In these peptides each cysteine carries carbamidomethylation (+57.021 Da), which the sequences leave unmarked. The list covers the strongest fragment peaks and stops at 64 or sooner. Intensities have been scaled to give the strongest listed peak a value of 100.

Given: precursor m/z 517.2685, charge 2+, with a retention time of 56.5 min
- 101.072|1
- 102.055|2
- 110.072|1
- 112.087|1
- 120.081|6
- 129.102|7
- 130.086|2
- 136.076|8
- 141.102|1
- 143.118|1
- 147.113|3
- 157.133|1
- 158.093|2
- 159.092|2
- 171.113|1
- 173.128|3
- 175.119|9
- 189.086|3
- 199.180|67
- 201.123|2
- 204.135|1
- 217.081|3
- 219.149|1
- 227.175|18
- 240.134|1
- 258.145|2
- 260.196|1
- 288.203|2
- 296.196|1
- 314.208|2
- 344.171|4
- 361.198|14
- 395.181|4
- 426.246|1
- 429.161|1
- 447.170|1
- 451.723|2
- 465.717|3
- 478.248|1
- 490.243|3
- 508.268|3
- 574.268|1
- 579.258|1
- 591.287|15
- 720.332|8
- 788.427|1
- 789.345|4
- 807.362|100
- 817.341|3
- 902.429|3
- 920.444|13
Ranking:
1) LLSETEWR [near certain, 99%]
PTMs: none; Elemental formula: C46H72N12O15; Calculated monoisotopic mass: 1032.5240 Da; Precursor error: -1.5 ppm; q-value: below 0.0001; Measured neutral mass: 1032.522 Da; Order not shown by the fragments: none
Assigned peaks: Imm-E = 102.055 | Imm-R-NH3 = 112.087 | y_1-NH3 = 158.093 | Imm-W = 159.092 | int. LS-CO = 173.128 | y_1 = 175.119 | int. SE-CO = 189.086 | a_2 = 199.180 | int. LS = 201.123 | int. SE = 217.081 | b_2 = 227.175 | b_3-H2O = 296.196 | b_3 = 314.208 | y_2-NH3 = 344.171 | y_2 = 361.198 | y_6-H2O²⁺ = 395.181 | int. SETE = 447.170 | y_7-H2O²⁺ = 451.723 | y_3 = 490.243 | prec-H2O²⁺ = 508.268 | y_4 = 591.287 | y_5 = 720.332 | y_6-H2O = 789.345 | y_6 = 807.362 | y_7-H2O = 902.429 | y_7 = 920.444

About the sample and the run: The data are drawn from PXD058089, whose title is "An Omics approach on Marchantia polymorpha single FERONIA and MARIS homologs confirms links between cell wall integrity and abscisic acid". Sample origin: Marchantia polymorpha. Sample conditions: run type: fraction series; material: thallus with rhizoids; pooled conditions: Tak-1, Tak-2, Mpfer-1, Mpmri-1; extract: strong cation exchange fractionation; fraction: SCX fraction 8. Protease: trypsin. Acquisition details: instrument Q Exactive Plus, fragmentation HCD.